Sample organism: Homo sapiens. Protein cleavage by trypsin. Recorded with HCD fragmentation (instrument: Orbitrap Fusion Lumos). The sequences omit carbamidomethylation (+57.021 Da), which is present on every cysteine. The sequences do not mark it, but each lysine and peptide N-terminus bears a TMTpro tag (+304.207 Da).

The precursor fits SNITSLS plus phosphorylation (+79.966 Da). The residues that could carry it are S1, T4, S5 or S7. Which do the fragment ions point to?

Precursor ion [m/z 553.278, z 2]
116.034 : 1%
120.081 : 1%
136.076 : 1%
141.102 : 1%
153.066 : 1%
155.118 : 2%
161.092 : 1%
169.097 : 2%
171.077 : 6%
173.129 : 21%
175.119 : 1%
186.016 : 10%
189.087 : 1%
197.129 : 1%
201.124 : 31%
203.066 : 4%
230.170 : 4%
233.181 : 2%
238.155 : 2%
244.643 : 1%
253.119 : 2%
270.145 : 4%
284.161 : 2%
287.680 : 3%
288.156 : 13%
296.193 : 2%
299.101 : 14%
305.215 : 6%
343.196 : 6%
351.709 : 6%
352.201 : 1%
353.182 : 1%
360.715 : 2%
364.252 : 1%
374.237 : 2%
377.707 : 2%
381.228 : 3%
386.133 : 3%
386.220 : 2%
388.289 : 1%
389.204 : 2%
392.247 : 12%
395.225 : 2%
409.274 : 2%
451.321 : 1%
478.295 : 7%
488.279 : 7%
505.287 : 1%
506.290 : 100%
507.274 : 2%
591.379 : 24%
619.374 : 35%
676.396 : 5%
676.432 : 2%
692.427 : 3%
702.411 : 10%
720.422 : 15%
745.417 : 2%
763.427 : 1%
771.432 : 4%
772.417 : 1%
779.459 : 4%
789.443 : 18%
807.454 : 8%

The fragment evidence, y1 at 186.016, y2 at 299.101 and b5 at 807.454, agrees with S7 but not with S5. A fit to y1 at 186.016, y2 at 299.101 and b4 at 720.422 is obtained with S7 and not with T4. A fit to b2 at 506.290, b3 at 619.374 and b4 at 720.422 is obtained with S7 and not with S1. The modified residue is S7: SNITSLS(+79.97).

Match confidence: 99%
Peak identities:
186.016	y1
299.101	y2
386.133	y3
392.247	b1
506.290	b2
619.374	b3
720.422	b4
807.454	b5
201.124	y2-H3PO4
288.156	y3-H3PO4
389.204	y4-H3PO4
488.279	b2-H2O
702.411	b4-H2O
789.443	b5-H2O
364.252	a1
478.295	a2
591.379	a3
692.427	a4
779.459	a5
161.092	internal-TS-CO
171.077	internal-TS-H2O
189.087	internal-TS
305.215	whole tag